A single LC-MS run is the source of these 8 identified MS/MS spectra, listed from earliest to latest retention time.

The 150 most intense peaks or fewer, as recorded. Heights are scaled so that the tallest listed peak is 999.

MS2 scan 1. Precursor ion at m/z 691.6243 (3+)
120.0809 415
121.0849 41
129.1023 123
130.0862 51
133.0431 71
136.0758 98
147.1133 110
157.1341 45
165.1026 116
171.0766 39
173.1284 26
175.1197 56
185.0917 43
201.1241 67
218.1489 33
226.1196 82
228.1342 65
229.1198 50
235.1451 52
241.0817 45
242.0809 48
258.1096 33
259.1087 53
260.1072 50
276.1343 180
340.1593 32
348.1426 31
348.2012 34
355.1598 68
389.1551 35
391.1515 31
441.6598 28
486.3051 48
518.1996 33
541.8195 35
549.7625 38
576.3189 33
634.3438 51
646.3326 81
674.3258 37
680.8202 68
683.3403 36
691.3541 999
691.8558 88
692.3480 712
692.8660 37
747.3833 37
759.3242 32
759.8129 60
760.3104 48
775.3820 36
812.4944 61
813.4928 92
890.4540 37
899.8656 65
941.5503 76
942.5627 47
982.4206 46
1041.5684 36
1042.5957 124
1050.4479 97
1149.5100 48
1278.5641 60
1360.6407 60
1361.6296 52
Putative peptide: FQMMQEEVC[+57.0215]DEC[+57.0215]PNKK (99%)
Calculated mass: 2071.8472 Da | Cleavages seen: 8 of 15 | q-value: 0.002 | Measured neutral mass: 2071.851 Da
Fragment ions: 147.1133 y1, 486.3051 y4, 646.3326 y5, 775.3820 y6, 1050.4479 y8, 1149.5100 y9, 1278.5641 y10, 276.1343 b2, 129.1023 y1-H2O, 130.0862 y1-NH3, 235.1451 y4-NH3^2, 759.3242 y12-H2O^2, 759.8129 y12-NH3^2, 259.1087 b2-NH3, 391.1515 internal QMM, 120.0809 Imm-F, 133.0431 Imm-C(cam), 121.0849 Imm-F M+1, 760.3104 y12-NH3^2 M+1

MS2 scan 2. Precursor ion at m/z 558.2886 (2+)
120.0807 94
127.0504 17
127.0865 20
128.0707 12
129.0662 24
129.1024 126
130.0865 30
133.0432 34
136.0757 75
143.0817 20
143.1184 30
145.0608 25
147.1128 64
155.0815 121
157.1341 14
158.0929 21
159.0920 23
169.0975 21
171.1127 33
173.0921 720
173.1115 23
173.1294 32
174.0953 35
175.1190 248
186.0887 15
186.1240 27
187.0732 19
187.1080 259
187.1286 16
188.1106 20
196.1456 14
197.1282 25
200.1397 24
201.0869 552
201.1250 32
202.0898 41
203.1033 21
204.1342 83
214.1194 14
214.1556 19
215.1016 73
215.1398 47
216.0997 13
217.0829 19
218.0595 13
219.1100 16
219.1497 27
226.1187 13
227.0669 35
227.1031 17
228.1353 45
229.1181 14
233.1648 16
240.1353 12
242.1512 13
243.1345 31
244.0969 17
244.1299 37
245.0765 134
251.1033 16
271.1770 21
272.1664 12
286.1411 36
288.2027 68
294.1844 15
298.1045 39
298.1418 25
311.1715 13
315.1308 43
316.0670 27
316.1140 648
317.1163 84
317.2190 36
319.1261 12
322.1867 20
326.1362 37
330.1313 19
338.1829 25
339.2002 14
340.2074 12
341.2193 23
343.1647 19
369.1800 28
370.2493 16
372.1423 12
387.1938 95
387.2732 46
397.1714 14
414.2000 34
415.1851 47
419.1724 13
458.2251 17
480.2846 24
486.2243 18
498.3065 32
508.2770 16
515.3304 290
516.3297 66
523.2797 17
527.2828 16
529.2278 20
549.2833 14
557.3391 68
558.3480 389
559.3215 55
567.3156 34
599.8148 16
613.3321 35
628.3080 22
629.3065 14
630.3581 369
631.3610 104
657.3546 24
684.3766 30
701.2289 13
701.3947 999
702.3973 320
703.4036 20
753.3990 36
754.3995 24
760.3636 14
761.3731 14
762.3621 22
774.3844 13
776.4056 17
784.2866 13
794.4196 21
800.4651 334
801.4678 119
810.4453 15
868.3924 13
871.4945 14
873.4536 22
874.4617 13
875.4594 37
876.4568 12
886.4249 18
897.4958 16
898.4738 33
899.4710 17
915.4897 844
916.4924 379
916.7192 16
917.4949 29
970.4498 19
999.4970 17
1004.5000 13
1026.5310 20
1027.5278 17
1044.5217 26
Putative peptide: AEDVADQVLR (99%)
Calculated mass: 1114.5619 Da | Cleavages seen: 8 of 9 | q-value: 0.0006 | Measured neutral mass: 1114.563 Da
Fragment ions: 175.1190 y1, 288.2027 y2, 387.2732 y3, 515.3304 y4, 630.3581 y5, 701.3947 y6, 800.4651 y7, 915.4897 y8, 201.0869 b2, 316.1140 b3, 415.1851 b4, 486.2243 b5, 158.0929 y1-NH3, 271.1770 y2-NH3, 370.2493 y3-NH3, 498.3065 y4-NH3, 613.3321 y5-NH3, 1026.5310 y9-H2O, 298.1045 b3-H2O, 397.1714 b4-H2O, 173.0921 a2, 458.2251 a5, 549.2833 prec-H2O^2, 143.1184 internal VA-CO, 171.1127 internal VA, 187.0732 internal AD, 187.1080 internal DV-CO, 200.1397 internal QV-CO, 215.1016 internal DV, 217.0829 internal ED-CO, 227.0669 internal ED-H2O, 228.1353 internal QV, 245.0765 internal ED, 286.1411 internal DVA, 315.1308 internal ADQ, 341.2193 internal QVL, 414.2000 internal VADQ, 174.0953 a2 M+1, 188.1106 internal DV-CO M+1, 202.0898 b2 M+1, 317.1163 b3 M+1, 516.3297 y4 M+1, 631.3610 y5 M+1, 702.3973 y6 M+1, 703.4036 y6 M+2, 801.4678 y7 M+1, 916.4924 y8 M+1, 917.4949 y8 M+2, 1027.5278 y9-H2O M+1

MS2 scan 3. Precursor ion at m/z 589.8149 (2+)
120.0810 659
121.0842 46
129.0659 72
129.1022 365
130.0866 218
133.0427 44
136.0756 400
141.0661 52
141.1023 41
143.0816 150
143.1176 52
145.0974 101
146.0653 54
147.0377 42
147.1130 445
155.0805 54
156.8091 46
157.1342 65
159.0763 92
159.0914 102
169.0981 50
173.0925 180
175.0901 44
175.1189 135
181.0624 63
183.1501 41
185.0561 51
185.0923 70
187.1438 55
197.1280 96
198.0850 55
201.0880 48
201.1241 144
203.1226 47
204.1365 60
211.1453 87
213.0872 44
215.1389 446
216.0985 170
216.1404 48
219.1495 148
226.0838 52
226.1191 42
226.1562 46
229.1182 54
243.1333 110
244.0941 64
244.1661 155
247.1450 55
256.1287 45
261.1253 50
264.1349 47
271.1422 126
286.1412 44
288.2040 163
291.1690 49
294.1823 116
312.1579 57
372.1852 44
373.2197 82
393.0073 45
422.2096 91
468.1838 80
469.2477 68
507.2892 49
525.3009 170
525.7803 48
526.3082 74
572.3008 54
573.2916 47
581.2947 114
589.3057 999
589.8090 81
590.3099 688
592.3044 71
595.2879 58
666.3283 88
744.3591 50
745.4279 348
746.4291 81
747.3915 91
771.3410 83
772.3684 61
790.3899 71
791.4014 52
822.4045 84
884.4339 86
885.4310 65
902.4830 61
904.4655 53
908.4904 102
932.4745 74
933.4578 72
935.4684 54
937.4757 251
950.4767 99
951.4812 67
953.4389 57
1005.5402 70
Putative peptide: AAQYPLIMSGK (99%)
Calculated mass: 1177.6165 Da | Cleavages seen: 7 of 10 | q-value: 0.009 | Measured neutral mass: 1177.615 Da
Fragment ions: 147.1130 y1, 204.1365 y2, 291.1690 y3, 422.2096 y4, 745.4279 y7, 373.2197 y7^2, 908.4904 y8, 143.0816 b2, 271.1422 b3, 129.1022 y1-H2O, 130.0866 y1-NH3, 581.2947 prec-NH3^2, 136.0756 Imm-Y, 746.4291 y7 M+1

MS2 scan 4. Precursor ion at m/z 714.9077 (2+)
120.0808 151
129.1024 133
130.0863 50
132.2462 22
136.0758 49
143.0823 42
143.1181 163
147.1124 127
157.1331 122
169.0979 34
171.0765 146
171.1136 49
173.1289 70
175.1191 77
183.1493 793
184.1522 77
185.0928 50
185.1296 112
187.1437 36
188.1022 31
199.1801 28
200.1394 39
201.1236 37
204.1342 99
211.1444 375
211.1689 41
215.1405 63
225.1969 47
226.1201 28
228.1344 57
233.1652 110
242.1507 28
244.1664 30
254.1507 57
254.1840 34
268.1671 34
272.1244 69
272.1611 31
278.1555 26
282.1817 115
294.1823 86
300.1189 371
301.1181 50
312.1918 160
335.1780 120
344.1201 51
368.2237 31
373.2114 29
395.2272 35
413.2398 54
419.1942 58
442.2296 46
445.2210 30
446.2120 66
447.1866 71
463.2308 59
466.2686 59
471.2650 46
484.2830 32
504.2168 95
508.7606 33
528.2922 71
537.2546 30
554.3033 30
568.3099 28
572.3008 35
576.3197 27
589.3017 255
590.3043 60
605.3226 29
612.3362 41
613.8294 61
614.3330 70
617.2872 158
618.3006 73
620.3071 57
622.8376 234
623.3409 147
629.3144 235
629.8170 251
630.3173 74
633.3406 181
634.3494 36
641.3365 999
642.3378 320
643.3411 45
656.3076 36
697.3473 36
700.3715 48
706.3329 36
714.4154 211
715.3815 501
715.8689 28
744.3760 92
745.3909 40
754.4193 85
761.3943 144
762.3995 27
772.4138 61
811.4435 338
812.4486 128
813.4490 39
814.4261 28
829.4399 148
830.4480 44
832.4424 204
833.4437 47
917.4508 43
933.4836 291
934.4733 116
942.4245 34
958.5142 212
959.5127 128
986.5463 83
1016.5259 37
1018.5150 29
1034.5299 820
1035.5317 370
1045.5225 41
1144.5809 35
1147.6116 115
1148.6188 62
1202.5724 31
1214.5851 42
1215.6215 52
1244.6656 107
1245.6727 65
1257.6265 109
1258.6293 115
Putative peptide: LAPITTAQGLQMGK (90%)
Calculated mass: 1427.7806 Da | Cleavages seen: 12 of 13 | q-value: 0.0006 | Measured neutral mass: 1427.801 Da
Fragment ions: 147.1124 y1, 204.1342 y2, 335.1780 y3, 463.2308 y4, 576.3197 y5, 633.3406 y6, 761.3943 y7, 832.4424 y8, 933.4836 y9, 1034.5299 y10, 1147.6116 y11, 1244.6656 y12, 622.8376 y12^2, 185.1296 b2, 282.1817 b3, 129.1024 y1-H2O, 130.0863 y1-NH3, 445.2210 y4-H2O, 446.2120 y4-NH3, 744.3760 y7-NH3, 1016.5259 y10-H2O, 508.7606 y10-H2O^2, 613.8294 y12-H2O^2, 614.3330 y12-NH3^2, 157.1331 a2, 254.1840 a3, 294.1823 internal PIT-H2O, 312.1918 internal PIT, 413.2398 internal PITT, 612.3362 internal PITTAQ, 623.3409 y12^2 M+1, 634.3494 y6 M+1, 762.3995 y7 M+1, 833.4437 y8 M+1, 1035.5317 y10 M+1, 1148.6188 y11 M+1, 1245.6727 y12 M+1

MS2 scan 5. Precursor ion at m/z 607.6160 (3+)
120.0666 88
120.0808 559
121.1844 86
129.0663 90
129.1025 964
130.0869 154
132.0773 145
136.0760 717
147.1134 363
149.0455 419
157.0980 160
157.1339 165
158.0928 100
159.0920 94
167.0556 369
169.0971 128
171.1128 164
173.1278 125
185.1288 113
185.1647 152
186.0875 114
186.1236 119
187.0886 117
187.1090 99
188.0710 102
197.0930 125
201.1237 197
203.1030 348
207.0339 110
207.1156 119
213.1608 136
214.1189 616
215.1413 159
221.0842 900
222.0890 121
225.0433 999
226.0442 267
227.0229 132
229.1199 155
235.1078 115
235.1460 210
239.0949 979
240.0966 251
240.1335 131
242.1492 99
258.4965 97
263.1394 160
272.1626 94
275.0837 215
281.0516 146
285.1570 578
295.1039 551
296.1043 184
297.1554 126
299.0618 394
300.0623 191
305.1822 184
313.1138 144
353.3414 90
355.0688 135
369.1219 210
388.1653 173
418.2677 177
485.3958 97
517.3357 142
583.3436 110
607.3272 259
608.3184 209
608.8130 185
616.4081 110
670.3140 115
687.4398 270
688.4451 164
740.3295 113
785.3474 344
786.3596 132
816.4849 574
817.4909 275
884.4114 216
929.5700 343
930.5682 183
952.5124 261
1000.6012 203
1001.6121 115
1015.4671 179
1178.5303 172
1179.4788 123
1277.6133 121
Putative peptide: GVNC[+57.0215]IVYMVDAADHEK (90%)
Calculated mass: 1819.8233 Da | Cleavages seen: 9 of 15 | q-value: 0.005 | Measured neutral mass: 1819.826 Da
Fragment ions: 147.1134 y1, 207.1156 y3^2, 670.3140 y6, 785.3474 y7, 884.4114 y8, 1015.4671 y9, 1178.5303 y10, 1277.6133 y11, 157.0980 b2, 130.0869 y1-NH3, 129.1025 a2, 136.0760 Imm-Y
Probably co-isolated: VNALEAVVLASK, 2+, precursor 607.36. Ions: 214.1189 b2, 285.1570 b3, 305.1822 y3, 418.2677 y4, 517.3357 y5, 616.4081 y6, 687.4398 y7, 816.4849 y8, 929.5700 y9

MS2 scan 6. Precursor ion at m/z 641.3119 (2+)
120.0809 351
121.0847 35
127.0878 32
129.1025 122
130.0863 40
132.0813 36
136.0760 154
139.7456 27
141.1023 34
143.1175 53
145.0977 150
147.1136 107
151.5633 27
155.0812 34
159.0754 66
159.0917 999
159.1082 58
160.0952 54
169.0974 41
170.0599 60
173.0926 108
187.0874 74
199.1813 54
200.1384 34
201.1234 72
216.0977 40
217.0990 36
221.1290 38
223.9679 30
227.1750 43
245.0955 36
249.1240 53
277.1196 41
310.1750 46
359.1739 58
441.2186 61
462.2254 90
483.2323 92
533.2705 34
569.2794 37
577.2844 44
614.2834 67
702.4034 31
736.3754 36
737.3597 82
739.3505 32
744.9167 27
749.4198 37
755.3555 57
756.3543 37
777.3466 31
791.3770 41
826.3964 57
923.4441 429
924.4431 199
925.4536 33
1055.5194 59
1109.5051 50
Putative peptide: TAWPAWQMYK (99%)
Calculated mass: 1280.6012 Da | Cleavages seen: 8 of 9 | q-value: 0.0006 | Measured neutral mass: 1280.609 Da
Fragment ions: 147.1136 y1, 310.1750 y2, 441.2186 y3, 569.2794 y4, 755.3555 y5, 826.3964 y6, 923.4441 y7, 462.2254 y7^2, 1109.5051 y8, 173.0926 b2, 359.1739 b3, 129.1025 y1-H2O, 130.0863 y1-NH3, 155.0812 b2-H2O, 145.0977 a2, 141.1023 internal PA-CO, 169.0974 internal PA, 777.3466 internal PAWQMY, 136.0760 Imm-Y, 159.0917 Imm-W, 160.0952 Imm-W M+1, 756.3543 y5 M+1, 924.4431 y7 M+1, 925.4536 y7 M+2

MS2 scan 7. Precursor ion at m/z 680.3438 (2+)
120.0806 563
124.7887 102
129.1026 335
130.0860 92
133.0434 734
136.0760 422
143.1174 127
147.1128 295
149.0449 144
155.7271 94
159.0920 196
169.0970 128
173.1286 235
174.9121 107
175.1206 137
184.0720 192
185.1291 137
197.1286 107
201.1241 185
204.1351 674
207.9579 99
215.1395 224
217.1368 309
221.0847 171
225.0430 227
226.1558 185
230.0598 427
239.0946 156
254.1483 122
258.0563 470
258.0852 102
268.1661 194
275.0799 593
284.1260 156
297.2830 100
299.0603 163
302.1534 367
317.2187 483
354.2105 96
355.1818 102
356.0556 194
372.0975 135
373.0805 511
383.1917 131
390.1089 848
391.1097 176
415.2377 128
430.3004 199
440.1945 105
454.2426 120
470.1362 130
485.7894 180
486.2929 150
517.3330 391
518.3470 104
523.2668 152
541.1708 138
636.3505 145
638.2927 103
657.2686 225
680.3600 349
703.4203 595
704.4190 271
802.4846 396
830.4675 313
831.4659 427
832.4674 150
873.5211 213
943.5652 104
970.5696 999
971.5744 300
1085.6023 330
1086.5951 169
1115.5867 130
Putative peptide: C[+57.0215]NDPAVWSILGK (99%)
Calculated mass: 1358.6653 Da | Cleavages seen: 10 of 11 | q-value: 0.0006 | Measured neutral mass: 1358.673 Da
Fragment ions: 147.1128 y1, 204.1351 y2, 317.2187 y3, 430.3004 y4, 517.3330 y5, 703.4203 y6, 802.4846 y7, 873.5211 y8, 970.5696 y9, 485.7894 y9^2, 1085.6023 y10, 275.0799 b2, 390.1089 b3, 657.2686 b6, 129.1026 y1-H2O, 130.0860 y1-NH3, 258.0563 b2-NH3, 372.0975 b3-H2O, 373.0805 b3-NH3, 470.1362 b4-NH3, 541.1708 b5-NH3, 133.0434 a1, 169.0970 internal PA, 173.1286 internal SI-CO, 201.1241 internal SI, 268.1661 internal PAV, 284.1260 internal DPA, 383.1917 internal DPAV, 454.2426 internal PAVW, 159.0920 Imm-W, 391.1097 b3 M+1, 486.2929 y9^2 M+1, 704.4190 y6 M+1, 971.5744 y9 M+1

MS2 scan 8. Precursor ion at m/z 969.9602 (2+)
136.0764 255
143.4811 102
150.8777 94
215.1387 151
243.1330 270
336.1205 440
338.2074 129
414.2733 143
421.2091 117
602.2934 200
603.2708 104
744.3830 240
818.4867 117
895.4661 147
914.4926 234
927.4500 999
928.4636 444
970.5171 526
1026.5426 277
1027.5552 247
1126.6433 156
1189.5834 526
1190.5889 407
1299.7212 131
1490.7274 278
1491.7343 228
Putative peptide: YGDISDVYVPLDYYTR (90%)
Calculated mass: 1937.9047 Da | Cleavages seen: 6 of 15 | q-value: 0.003 | Measured neutral mass: 1937.906 Da
Fragment ions: 602.2934 y4, 927.4500 y7, 1026.5426 y8, 1189.5834 y9, 1490.7274 y12, 336.1205 b3, 136.0764 Imm-Y, 1027.5552 y8 M+1, 1190.5889 y9 M+1, 1491.7343 y12 M+1

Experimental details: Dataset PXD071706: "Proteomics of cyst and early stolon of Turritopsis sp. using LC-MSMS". Cleavage enzyme: trypsin. The measurements used LTQ Orbitrap as the mass spectrometer and HCD for fragmentation.